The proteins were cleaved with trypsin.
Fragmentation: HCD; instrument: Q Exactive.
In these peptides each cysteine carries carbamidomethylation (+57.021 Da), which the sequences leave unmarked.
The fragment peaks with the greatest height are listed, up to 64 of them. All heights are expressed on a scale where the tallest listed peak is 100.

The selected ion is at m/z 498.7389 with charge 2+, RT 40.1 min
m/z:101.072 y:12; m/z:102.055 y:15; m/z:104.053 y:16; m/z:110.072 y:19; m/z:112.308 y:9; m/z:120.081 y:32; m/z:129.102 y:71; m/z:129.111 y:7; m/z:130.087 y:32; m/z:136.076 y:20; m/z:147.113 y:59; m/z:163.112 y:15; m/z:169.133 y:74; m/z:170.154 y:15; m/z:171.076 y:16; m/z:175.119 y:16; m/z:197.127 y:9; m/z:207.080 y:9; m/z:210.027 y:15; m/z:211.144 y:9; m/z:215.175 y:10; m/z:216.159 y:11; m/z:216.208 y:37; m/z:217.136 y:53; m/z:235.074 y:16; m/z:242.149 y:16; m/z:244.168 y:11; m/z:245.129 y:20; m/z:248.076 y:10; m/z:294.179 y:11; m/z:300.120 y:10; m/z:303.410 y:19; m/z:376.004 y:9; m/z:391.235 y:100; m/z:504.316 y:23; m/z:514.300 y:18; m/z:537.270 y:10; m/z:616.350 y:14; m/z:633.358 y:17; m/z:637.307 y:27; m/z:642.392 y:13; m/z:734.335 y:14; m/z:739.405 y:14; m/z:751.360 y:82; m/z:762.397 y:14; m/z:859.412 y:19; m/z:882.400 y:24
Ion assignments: E immonium = 102.06, M immonium = 104.05, F immonium = 120.08, y1-H2O = 129.10, y1-NH3 = 130.09, y1 = 147.11, b2-CH4SO = 171.08, a2 = 207.08, b2 = 235.07, y2 = 294.18, b3-CH4SO = 300.12, y3 = 391.24, y4 = 504.32, y5 = 633.36, y6 = 762.40
Sequences that fit:
1. M[+15.9949]SEELPFK - 99%
Mods: oxidation on M1 | Chemical formula: C44H69N9O15S | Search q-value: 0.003 | Observed mass: 995.463 Da | Termini: one end was not made by the enzyme | Order not shown by the fragments: M1-S2